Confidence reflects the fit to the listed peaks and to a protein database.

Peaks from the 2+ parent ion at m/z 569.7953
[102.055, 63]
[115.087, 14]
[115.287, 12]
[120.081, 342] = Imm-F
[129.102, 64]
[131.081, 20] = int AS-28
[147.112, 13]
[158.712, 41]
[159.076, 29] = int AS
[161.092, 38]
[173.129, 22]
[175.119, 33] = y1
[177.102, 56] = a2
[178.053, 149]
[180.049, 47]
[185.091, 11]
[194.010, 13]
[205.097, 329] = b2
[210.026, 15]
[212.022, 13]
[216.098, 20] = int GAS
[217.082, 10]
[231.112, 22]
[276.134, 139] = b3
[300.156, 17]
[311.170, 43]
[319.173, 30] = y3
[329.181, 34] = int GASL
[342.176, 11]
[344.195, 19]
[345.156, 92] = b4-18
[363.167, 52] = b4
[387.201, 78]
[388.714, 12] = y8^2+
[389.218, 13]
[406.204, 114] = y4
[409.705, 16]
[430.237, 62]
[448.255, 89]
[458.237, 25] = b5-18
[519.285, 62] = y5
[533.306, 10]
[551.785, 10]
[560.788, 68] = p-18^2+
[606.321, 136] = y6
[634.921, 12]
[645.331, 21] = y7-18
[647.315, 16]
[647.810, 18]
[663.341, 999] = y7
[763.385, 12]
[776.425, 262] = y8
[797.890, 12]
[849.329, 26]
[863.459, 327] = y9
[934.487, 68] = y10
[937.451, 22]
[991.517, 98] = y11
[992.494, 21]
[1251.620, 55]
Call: FGASLGSLSSGR
ID confidence: 0.99
Alternatives: none
PTMs: none
Formula: C48H79N15O17
Cleavages seen: 10 of 11
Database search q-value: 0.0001
Taxon: Homo sapiens
Precursor neutral mass: 1137.576 Da
Stretches of unproven order: S10-G11

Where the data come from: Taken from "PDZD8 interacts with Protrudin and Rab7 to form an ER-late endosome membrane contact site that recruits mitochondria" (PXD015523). Biological source: Homo sapiens. Digestion enzyme: trypsin. Measured on Q Exactive Plus. These are deconvoluted peaks, so an ion of higher charge, the precursor included, can appear at its 1+ m/z.